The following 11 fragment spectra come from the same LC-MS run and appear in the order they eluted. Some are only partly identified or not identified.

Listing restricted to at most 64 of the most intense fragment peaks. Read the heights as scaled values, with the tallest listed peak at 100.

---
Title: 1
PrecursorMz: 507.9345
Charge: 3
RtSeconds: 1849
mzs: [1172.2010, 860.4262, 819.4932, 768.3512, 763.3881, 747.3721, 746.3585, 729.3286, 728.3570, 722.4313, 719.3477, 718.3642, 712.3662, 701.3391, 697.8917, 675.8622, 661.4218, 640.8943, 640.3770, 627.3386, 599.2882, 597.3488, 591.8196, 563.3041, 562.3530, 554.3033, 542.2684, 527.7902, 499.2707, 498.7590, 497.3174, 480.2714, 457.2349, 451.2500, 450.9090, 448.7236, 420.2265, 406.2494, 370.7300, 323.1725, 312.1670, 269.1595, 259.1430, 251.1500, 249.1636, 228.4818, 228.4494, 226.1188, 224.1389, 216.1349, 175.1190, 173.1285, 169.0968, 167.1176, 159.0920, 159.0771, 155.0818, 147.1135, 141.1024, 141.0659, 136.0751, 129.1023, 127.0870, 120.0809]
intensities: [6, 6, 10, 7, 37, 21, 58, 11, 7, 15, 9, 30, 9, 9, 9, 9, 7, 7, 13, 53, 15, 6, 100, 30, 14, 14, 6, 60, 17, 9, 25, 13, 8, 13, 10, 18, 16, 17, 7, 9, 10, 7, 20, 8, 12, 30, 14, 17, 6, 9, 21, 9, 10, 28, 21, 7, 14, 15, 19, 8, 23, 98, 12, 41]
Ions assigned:
175.12  y1 +R
370.73  y7++
406.25  y8++ +A
527.79  y11++ +GGE
563.30  y12++ +A
591.82  y13++ +G
627.34  y14++ +A
675.86  y15++ +P
450.91  y15+++
554.30  y12-H2O++
226.12  internal GPA
Possible peptides:
- GGGPAGAGGEAPAALRGR: 0.99
Monoisotopic mass: 1520.7808 Da
Share of listed intensity explained: 28%
Backbone bonds with an ion: 8 of 17
Measured neutral mass: 1520.782 Da
Residues whose order the peaks leave open: G8-E10, P12-G17

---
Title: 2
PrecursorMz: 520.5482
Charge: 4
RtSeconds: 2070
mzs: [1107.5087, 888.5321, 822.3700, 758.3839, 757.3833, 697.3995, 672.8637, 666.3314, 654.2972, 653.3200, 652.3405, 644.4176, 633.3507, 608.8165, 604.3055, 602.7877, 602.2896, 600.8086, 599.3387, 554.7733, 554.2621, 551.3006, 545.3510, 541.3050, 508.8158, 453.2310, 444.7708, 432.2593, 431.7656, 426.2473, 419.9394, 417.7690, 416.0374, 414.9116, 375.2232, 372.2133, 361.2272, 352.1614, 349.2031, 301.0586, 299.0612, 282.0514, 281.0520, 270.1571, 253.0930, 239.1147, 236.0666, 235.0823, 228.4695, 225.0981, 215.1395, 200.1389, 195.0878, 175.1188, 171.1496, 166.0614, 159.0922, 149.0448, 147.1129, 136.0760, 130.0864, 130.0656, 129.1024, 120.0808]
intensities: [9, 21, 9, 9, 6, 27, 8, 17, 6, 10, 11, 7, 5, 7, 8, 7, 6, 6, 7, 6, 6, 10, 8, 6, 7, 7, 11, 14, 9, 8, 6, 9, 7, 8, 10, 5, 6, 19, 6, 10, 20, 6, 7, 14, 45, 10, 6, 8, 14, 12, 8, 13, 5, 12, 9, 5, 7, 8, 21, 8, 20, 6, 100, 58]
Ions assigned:
175.12  y1 +R
432.26  y3 +KE
545.35  y4 +I
644.42  y5 +V
888.53  y7 +PF
444.77  y7++
508.82  y8++ +K
419.94  y10+++ +IK
822.37  b7
215.14  a2
120.08  immonium F
Possible peptides:
- LENHVNDIKKPFVIKER: 0.90
Monoisotopic mass: 2078.1637 Da
Share of listed intensity explained: 21%
Backbone bonds with an ion: 7 of 16
Measured neutral mass: 2078.164 Da
Residues whose order the peaks leave open: L1-D7, I8-K9, P11-F12, K15-E16

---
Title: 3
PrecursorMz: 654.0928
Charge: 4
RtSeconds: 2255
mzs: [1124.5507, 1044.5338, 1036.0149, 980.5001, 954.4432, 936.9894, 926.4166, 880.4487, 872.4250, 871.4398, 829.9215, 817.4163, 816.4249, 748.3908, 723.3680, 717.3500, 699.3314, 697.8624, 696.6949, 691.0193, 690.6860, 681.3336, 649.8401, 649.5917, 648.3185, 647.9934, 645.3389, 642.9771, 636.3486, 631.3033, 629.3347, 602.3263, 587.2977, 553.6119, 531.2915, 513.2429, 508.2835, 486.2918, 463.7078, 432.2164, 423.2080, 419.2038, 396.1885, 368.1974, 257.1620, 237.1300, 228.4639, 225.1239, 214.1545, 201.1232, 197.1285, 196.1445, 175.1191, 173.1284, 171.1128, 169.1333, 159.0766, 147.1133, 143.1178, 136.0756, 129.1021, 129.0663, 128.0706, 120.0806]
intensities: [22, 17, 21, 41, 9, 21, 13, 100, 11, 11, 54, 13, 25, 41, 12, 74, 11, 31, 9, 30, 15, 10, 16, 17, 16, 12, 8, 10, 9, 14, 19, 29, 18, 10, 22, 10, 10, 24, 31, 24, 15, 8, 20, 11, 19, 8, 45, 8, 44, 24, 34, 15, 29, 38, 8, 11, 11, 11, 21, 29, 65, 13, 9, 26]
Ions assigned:
175.12  y1 +R
486.29  y8++
629.33  y11++ +NGD
697.86  y12++ +H
748.39  y13++ +T
829.92  y14++ +Y
553.61  y14+++
880.45  y15++ +T
587.30  y15+++
936.99  y16++ +I
980.50  y17++ +S
1044.53  y18++ +Q
696.69  y18+++
871.44  y15-H2O++
1036.01  y18-NH3++
225.12  b2-NH3
396.19  b5-NH3
508.28  b6-H2O
636.35  b7-H2O
723.37  b8-H2O
214.15  a2
649.59  p-H2O++++
649.84  p-NH3++++
143.12  internal IG-CO
171.11  internal IG
173.13  internal SI-CO
201.12  internal SI
136.08  immonium Y
Possible peptides:
- QIGGGIQSITYTHNGDISRKPNTR: 0.90
Monoisotopic mass: 2612.3419 Da
Share of listed intensity explained: 50%
Backbone bonds with an ion: 10 of 23
Measured neutral mass: 2612.342 Da
Residues whose order the peaks leave open: Q1-I6, N14-D16, I17-T23

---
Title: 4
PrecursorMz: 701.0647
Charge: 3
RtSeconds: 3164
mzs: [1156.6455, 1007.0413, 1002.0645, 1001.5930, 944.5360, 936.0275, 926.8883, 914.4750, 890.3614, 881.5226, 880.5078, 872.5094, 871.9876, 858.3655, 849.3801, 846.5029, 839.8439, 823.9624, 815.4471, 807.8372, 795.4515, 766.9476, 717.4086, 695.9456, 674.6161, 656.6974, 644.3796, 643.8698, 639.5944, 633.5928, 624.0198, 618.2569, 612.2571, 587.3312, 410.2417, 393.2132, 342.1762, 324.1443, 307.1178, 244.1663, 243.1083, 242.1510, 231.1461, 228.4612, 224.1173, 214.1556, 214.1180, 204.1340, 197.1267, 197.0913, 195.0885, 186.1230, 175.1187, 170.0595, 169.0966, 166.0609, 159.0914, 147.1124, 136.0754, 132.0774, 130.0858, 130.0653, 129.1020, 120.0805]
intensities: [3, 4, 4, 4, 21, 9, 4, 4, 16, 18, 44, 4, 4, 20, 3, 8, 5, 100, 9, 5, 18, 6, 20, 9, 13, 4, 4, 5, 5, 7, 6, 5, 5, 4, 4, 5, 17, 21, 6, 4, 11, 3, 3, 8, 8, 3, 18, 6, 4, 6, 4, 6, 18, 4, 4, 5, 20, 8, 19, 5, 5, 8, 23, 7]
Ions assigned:
175.12  y1 +R
846.50  y7
587.33  y10++ +NGR
643.87  y11++ +I
717.41  y12++ +F
766.95  y13++ +V
795.45  y14++ +G
823.96  y15++ +G
880.51  y16++ +L
944.54  y17++ +Q
214.12  b2 +VN
342.18  b3 +Q
815.45  b8
1156.65  y10-NH3
871.99  y16-NH3++
936.03  y17-NH3++
197.09  b2-NH3
186.12  a2
214.16  internal QL-CO
242.15  internal QL
243.11  internal NQ
120.08  immonium F
Possible peptides:
- VNQLGGVFINGRPLPNHIR: 0.99
Monoisotopic mass: 2100.1705 Da
Share of listed intensity explained: 51%
Backbone bonds with an ion: 10 of 18
Measured neutral mass: 2100.172 Da
Residues whose order the peaks leave open: V1-N2, N10-R12, P13-I18

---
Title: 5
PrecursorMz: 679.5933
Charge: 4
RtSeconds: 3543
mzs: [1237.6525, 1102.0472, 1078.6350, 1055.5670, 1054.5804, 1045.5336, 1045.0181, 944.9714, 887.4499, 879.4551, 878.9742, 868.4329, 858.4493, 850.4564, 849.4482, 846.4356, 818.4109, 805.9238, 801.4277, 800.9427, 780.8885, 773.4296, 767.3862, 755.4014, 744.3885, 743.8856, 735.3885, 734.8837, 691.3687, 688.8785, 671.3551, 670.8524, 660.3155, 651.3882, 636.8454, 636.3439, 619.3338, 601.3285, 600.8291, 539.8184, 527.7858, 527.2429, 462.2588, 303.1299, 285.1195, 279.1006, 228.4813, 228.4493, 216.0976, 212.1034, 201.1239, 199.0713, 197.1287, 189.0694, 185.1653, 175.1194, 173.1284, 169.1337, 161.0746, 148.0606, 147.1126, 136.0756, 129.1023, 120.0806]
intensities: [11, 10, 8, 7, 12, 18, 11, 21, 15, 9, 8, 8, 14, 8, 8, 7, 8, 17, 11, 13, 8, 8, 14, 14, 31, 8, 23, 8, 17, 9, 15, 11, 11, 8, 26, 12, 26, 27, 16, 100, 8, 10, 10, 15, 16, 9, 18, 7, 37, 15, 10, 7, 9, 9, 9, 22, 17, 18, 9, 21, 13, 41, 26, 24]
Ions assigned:
175.12  y1 +R
1078.64  y9
539.82  y9++
691.37  y12++ +TSD
755.40  y13++ +Q
805.92  y14++ +T
887.45  y15++ +Y
944.97  y16++ +D
1045.02  y18++ +SL
1102.05  y19++ +N
767.39  y20+++ +P
216.10  b2 +SQ
303.13  b3 +S
199.07  b2-NH3
285.12  b3-H2O
527.24  internal PNSLD
136.08  immonium Y
Possible peptides:
- SQSLPNSLDYTQTSDPGRHVMLLR: 0.99
Monoisotopic mass: 2714.3446 Da
Share of listed intensity explained: 38%
Backbone bonds with an ion: 12 of 23
Measured neutral mass: 2714.344 Da
Residues whose order the peaks leave open: S1-Q2, S7-L8, T13-D15, P16-L23

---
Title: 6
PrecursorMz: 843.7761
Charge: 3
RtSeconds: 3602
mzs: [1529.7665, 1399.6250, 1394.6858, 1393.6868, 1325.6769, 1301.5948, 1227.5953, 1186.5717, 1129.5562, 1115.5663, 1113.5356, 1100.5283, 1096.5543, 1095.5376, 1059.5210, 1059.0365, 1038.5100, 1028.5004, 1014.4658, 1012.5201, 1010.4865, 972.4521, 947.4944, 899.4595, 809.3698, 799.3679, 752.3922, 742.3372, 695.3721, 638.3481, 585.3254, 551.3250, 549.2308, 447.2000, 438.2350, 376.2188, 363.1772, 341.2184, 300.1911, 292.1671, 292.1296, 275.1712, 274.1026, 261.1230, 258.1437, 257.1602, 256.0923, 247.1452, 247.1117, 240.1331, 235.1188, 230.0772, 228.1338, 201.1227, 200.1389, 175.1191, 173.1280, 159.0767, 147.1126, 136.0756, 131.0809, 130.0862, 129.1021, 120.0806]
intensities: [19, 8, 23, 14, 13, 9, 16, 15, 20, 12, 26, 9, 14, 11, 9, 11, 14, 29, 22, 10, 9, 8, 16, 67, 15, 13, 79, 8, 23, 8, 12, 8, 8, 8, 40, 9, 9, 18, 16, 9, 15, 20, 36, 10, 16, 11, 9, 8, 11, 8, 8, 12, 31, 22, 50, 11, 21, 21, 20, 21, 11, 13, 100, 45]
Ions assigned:
175.12  y1 +R
1529.77  y14
1038.51  y19++
228.13  b2 +NI
341.22  b3 +L
200.14  a2
Possible peptides:
- NILITTNMVSSQNTANEANPLKR: 0.60
- SLVLAEKGSPEDKDSEIELLTAGK: 0.15
- something unlisted: 0.25
More than one peptide fits the precursor and some of the fragments.
Measured neutral mass: 2528.306 Da

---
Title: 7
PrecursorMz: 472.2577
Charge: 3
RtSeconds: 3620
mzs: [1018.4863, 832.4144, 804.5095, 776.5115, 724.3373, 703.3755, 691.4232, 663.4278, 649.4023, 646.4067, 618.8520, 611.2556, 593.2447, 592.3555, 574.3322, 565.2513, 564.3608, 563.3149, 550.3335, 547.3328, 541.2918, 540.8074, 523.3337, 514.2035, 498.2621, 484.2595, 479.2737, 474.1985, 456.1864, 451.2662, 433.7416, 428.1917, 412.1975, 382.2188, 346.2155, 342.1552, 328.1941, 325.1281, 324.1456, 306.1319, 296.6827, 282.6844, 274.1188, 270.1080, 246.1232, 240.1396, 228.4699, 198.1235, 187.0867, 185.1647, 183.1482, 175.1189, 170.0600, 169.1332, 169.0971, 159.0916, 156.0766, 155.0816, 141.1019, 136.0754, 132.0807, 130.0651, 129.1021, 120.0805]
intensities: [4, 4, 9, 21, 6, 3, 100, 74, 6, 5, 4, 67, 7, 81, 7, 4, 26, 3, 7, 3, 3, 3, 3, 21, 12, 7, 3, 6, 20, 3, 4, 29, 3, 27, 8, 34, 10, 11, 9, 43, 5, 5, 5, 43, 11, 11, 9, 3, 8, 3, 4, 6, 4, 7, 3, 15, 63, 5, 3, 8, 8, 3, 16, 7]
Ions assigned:
156.08  y1 +H
342.16  y2 +W
514.20  y4 +GD
611.26  y5 +P
306.13  y5++
724.34  y6 +L
382.22  b4
479.27  b5 +P
240.14  b5++
592.36  b6 +L
296.68  b6++
691.42  b7 +V
346.22  b7++
804.51  b8 +L
324.15  y2-H2O
593.24  y5-H2O
564.36  a6
663.43  a7
776.51  a8
141.10  internal PA-CO
155.08  internal GP
169.10  internal PA
270.11  internal PGD
456.19  internal PGDW
159.09  immonium W
Possible peptides:
- RPAGPLVLPGDWH: 0.99
Monoisotopic mass: 1413.7517 Da
Share of listed intensity explained: 74%
Backbone bonds with an ion: 8 of 12
Measured neutral mass: 1413.751 Da
Residues whose order the peaks leave open: R1-G4, G10-D11

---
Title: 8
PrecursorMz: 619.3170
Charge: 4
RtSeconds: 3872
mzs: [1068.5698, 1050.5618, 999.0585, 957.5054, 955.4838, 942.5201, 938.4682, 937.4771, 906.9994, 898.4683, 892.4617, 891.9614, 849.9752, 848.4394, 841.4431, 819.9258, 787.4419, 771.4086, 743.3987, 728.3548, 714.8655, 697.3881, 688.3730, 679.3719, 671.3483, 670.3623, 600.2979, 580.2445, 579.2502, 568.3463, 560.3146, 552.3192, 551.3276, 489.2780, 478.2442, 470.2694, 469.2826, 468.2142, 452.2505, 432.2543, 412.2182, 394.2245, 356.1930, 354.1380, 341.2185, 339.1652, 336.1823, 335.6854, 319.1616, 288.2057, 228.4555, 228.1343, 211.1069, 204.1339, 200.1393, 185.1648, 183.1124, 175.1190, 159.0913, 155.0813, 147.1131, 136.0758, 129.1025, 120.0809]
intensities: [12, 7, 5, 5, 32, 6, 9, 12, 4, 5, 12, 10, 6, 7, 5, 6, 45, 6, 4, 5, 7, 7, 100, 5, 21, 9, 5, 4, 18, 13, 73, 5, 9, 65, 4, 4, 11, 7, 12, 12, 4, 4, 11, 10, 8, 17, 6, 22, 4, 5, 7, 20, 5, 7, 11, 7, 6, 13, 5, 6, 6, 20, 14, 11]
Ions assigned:
147.11  y1 +K
204.13  y2 +G
319.16  y3 +D
714.87  y12++
771.41  y13++ +L
819.93  y14++ +P
848.44  y15++ +G
891.96  y16++ +S
354.14  b3 +HTD
579.25  b5 +PQ
129.10  y1-H2O
120.08  immonium F
892.46  y16++ iso1
Possible peptides:
- HTDPQISGPLADLFRQHEIDGK: 0.90
Monoisotopic mass: 2473.2350 Da
Share of listed intensity explained: 14%
Backbone bonds with an ion: 10 of 21
Measured neutral mass: 2473.239 Da
Residues whose order the peaks leave open: H1-D3, P4-Q5, A11-I19

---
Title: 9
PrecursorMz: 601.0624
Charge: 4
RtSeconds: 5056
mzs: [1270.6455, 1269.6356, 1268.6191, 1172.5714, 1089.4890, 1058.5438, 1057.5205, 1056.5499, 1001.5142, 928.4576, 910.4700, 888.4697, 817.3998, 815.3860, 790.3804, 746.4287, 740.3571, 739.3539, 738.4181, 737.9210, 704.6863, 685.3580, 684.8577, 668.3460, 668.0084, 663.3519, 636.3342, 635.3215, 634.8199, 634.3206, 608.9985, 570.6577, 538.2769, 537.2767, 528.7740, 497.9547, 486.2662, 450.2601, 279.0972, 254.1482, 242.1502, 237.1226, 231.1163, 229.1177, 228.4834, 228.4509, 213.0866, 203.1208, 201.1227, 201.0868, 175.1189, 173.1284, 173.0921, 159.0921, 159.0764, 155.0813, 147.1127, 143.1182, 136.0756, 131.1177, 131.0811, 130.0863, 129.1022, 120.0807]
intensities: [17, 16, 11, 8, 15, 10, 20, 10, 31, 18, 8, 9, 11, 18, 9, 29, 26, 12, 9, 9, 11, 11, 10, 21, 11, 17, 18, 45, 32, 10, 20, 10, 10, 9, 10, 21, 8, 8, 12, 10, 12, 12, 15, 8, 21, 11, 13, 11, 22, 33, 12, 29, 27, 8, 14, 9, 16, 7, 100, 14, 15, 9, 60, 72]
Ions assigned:
147.11  y1 +K
815.39  y6
1057.52  y8 +EL
1001.51  y16++
668.01  y16+++
159.08  b2 +AS
129.10  y1-H2O
130.09  y1-NH3
634.32  y5-H2O
910.47  y7-H2O
254.15  b3-H2O
131.08  a2
120.08  immonium F
136.08  immonium Y
668.35  y16+++ iso1
Possible peptides:
- ASLQPGMRDIFKELYNDYLK: 0.90
Monoisotopic mass: 2400.2148 Da
Share of listed intensity explained: 36%
Backbone bonds with an ion: 5 of 19
Measured neutral mass: 2400.220 Da
Residues whose order the peaks leave open: A1-S2, L3-Q4, P5-K12, E13-L14, Y15-L19

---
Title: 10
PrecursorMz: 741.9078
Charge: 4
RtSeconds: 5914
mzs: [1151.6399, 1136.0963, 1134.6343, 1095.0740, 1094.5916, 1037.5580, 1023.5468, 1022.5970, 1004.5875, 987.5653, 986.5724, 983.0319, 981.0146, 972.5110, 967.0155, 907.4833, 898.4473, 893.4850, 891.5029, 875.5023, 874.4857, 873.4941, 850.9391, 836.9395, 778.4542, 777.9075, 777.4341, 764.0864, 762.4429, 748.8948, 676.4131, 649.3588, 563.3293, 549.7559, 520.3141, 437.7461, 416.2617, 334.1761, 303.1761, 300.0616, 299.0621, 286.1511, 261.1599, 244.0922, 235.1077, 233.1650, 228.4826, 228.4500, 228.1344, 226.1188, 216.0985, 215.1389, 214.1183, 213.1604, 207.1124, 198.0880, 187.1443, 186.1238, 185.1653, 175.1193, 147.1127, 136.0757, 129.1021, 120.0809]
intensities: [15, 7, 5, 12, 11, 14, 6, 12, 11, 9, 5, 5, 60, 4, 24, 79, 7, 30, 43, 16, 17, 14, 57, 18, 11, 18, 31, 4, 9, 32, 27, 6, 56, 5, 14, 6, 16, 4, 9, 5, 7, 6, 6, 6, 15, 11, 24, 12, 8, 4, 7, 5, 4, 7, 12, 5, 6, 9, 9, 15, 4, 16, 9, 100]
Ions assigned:
175.12  y1 +R
303.18  y2 +Q
416.26  y3 +I
563.33  y4 +F
676.41  y5 +L
891.50  y7 +NT
1004.59  y8 +L
214.12  b2 +NV
748.89  b14++
850.94  b16++ +GF
907.48  b17++ +L
981.01  b18++ +F
1037.56  b19++ +L
286.15  y2-NH3
873.49  y7-H2O
874.49  y7-NH3
437.75  y7-NH3++
986.57  y8-H2O
987.57  y8-NH3
1134.63  y9-NH3
1136.10  b21-H2O++
186.12  a2
187.14  internal LT-CO
198.09  internal NT-H2O
215.14  internal LT
216.10  internal NT
228.13  internal LN
233.17  internal FL-CO
261.16  internal FL
120.08  immonium F
Possible peptides:
- NVAGGVREDRLTLDGFLFLNTLFIQR: 0.99
Monoisotopic mass: 2963.5981 Da
Share of listed intensity explained: 62%
Backbone bonds with an ion: 11 of 25
Measured neutral mass: 2963.602 Da
Residues whose order the peaks leave open: N1-V2, A3-D14, G15-F16, N20-T21

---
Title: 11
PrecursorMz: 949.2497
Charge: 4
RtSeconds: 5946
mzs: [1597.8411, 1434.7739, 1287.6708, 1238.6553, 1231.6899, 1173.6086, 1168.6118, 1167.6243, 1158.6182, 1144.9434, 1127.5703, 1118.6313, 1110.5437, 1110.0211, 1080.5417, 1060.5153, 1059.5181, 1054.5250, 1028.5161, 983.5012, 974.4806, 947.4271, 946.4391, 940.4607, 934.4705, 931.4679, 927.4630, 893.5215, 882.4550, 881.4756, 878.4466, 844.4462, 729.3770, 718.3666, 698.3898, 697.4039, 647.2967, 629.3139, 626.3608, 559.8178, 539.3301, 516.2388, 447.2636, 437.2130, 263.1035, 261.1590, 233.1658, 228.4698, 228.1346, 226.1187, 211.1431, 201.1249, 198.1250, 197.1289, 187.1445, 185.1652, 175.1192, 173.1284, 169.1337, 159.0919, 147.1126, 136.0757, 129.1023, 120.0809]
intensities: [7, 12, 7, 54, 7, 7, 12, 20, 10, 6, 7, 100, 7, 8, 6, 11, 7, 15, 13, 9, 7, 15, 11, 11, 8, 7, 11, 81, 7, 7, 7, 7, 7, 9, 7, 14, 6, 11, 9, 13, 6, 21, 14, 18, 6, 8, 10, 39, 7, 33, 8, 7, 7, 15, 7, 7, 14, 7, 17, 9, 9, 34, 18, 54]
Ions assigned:
175.12  y1 +R
539.33  y5
626.36  y6 +S
697.40  y7 +A
893.52  y9 +PV
447.26  y9++
1118.63  y11 +PQ
559.82  y11++
261.16  b2 +IF
718.37  b6
983.50  b9 +AHG
1054.53  b10 +A
1167.62  b11 +L
1238.66  b12 +A
1434.77  b14 +PV
1597.84  b15 +Y
878.45  b17++ +GT
934.47  b18-NH3++
233.17  a2
169.13  internal PV-CO
173.13  internal LS-CO
197.13  internal PV
198.13  internal PQ-CO
201.12  internal LS
211.14  internal LP
226.12  internal PQ
263.10  internal DF
120.08  immonium F
136.08  immonium Y
Possible peptides:
- IFQLSEAHGALAPVYGTEVLDFCTLPQPVASPIGPR: 0.90
Monoisotopic mass: 3792.9549 Da
Share of listed intensity explained: 63%
Backbone bonds with an ion: 15 of 35
Measured neutral mass: 3792.970 Da
Residues whose order the peaks leave open: I1-F2, Q3-E6, A7-G9, P13-V14, G16-T17, E18-L25, P26-Q27, P28-V29, P32-P35

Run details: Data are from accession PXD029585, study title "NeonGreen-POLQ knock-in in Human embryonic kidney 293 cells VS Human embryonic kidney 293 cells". Sample origin: Homo sapiens. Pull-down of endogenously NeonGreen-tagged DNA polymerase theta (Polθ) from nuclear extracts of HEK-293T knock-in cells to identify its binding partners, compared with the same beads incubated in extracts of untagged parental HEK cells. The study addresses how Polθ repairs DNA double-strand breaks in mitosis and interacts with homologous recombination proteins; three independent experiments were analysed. Sample conditions: strain: HEK-293T; material: nuclear extract; extract: mNeonGreen-Trap immunoprecipitation. The protein sample was treated with trypsin for digestion. These are HCD spectra acquired on Orbitrap Exploris 480.